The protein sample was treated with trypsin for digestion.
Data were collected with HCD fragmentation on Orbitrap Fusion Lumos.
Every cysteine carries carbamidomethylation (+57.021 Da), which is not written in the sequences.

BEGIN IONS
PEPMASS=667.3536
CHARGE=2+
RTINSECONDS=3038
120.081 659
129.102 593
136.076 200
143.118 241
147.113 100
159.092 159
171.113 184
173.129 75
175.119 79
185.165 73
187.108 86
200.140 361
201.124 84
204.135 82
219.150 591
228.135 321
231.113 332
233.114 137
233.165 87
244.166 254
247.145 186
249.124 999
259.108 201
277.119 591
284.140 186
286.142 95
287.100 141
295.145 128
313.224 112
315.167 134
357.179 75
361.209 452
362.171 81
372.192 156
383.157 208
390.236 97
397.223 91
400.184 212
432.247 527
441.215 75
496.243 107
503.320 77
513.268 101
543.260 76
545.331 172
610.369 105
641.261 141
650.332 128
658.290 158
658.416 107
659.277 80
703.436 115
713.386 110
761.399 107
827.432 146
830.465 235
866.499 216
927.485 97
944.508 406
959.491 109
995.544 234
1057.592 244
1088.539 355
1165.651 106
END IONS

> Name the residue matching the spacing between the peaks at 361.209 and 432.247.
It works out to 71.038, which fits alanine (A) (residue mass 71.037).

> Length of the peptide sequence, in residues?
Number of residues: 12.

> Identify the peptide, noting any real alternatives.
EFLNGDLIAKDV, firm, 99%

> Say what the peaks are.
233.114 is y2, 361.209 is y3, 432.247 is y4, 545.331 is y5, 658.416 is y6, 830.465 is y8, 944.508 is y9, 1057.592 is y10, 277.119 is b2, 927.485 is y9-NH3, 259.108 is b2-H2O, 372.192 is b3-H2O, 543.260 is b5-H2O, 658.290 is b6-H2O, 249.124 is a2, 200.140 is int AK, 228.135 is int LN, 286.142 is int GDL, 287.100 is int NGD, 313.224 is int IAK, 315.167 is int AKD, 400.184 is int LNGD, 120.081 is imm(F)

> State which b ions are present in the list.
b2.

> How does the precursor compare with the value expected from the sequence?
The error is +0.1 ppm relative to the theoretical m/z of 667.3535.

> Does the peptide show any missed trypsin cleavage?
1 left uncut: after K10.